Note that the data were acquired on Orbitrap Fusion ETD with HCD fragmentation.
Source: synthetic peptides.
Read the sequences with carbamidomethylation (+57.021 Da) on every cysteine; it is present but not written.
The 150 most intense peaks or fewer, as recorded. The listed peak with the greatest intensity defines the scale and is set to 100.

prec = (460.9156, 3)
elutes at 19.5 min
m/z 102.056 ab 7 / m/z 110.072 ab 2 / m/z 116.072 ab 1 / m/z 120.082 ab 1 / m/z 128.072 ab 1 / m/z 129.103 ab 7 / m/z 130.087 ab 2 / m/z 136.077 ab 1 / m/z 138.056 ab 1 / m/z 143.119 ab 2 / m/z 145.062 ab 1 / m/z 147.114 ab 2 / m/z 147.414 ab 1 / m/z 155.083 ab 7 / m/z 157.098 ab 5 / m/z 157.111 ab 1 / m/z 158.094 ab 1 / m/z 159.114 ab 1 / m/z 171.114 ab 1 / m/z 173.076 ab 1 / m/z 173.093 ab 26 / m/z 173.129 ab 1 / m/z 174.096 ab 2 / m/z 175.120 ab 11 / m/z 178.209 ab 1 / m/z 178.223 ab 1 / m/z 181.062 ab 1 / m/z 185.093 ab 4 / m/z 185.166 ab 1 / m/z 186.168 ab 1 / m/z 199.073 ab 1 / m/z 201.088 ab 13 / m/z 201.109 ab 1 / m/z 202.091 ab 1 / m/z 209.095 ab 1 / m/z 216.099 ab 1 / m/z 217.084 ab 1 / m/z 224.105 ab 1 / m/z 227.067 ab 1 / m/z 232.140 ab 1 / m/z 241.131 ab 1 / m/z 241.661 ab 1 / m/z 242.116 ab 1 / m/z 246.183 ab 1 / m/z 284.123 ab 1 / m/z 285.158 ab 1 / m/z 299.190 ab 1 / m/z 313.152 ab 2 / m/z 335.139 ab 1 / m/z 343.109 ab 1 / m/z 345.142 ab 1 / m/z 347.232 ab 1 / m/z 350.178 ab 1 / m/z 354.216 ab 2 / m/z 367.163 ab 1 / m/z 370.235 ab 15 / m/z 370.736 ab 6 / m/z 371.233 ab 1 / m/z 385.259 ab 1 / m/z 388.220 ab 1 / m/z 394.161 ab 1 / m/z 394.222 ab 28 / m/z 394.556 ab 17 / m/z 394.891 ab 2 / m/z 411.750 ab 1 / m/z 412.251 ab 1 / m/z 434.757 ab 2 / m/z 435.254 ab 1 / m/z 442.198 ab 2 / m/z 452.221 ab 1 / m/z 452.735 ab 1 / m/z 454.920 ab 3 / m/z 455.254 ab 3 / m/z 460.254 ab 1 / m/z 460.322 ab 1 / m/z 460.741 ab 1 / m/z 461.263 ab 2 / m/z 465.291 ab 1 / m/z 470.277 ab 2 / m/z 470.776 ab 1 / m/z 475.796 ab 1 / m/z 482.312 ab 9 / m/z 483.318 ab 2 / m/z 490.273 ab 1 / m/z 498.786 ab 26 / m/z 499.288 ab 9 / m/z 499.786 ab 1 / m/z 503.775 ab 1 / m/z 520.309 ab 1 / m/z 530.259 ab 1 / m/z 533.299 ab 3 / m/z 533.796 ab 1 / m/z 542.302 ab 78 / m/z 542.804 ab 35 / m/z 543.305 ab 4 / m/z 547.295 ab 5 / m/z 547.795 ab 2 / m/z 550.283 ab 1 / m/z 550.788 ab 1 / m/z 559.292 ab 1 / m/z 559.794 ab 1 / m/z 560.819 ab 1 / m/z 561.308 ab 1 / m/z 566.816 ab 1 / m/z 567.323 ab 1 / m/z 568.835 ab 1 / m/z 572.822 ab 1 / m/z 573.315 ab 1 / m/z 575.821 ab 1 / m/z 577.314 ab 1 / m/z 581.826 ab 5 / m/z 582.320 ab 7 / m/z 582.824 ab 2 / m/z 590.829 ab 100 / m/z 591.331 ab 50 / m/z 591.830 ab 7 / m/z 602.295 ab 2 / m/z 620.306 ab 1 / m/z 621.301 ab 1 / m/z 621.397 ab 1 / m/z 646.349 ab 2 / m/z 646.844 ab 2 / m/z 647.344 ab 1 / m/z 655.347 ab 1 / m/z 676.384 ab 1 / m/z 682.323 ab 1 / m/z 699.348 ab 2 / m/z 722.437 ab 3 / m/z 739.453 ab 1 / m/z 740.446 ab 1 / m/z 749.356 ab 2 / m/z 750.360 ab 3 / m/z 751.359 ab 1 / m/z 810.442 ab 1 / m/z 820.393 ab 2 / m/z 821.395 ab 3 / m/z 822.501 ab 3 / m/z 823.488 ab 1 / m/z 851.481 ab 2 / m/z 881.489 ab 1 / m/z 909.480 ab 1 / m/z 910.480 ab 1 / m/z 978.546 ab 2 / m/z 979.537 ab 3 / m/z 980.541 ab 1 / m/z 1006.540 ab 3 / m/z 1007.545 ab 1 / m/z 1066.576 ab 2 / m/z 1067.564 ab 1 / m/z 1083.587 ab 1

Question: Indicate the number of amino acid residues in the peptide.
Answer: A total of 13 residues.

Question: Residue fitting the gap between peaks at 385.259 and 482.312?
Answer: Delta = 97.053; match: proline (P) (residue mass 97.053).

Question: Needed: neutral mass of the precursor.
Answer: The expression (m/z − 1.00728) × 3 evaluates to 1379.725 Da.

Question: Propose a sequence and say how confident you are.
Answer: AEPSGAETRPPIR 0.99

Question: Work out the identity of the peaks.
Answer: 175.120 is y1 +R | 385.259 is y3 +PI | 482.312 is y4 +P | 241.661 is y4^2 | 370.235 is y6^2 +TR | 434.757 is y7^2 +E | 470.277 is y8^2 +A | 498.786 is y9^2 +G | 542.302 is y10^2 +S | 590.829 is y11^2 +P | 394.222 is y11^3 | 655.347 is y12^2 +E | 201.088 is b2 +AE | 442.198 is b5 +PSG | 157.111 is y1-18 | 158.094 is y1-17 | 722.437 is y6-17 | 851.481 is y7-17 | 978.546 is y9-18 | 979.537 is y9-17 | 490.273 is y9-17^2 | 1066.576 is y10-17 | 533.299 is y10-18^2 | 581.826 is y11-18^2 | 582.320 is y11-17^2 | 646.349 is y12-18^2 | 367.163 is b4-18 | 173.093 is a2 | 145.062 is internal-SG | 157.098 is internal-PS-28 | 185.093 is internal-PS | 216.099 is internal-SGA | 224.105 is internal-PSG-18 | 242.116 is internal-PSG | 313.152 is internal-PSGA | 345.142 is internal-SGAE | 102.056 is imm E | 174.096 is a2 M+1 | 202.091 is b2 M+1 | 370.736 is y6^2 M+1 | 371.233 is y6^2 M+2 | 394.556 is y11^3 M+1 | 394.891 is y11^3 M+2 | 435.254 is y7^2 M+1 | 470.776 is y8^2 M+1 | 483.318 is y4 M+1 | 499.288 is y9^2 M+1 | 499.786 is y9^2 M+2 | 533.796 is y10-18^2 M+1 | 542.804 is y10^2 M+1 | 543.305 is y10^2 M+2 | 582.824 is y11-17^2 M+1 | 591.331 is y11^2 M+1 | 591.830 is y11^2 M+2 | 646.844 is y12-18^2 M+1 | 647.344 is y12-18^2 M+2 | 980.541 is y9-17 M+1 | 1067.564 is y10-17 M+1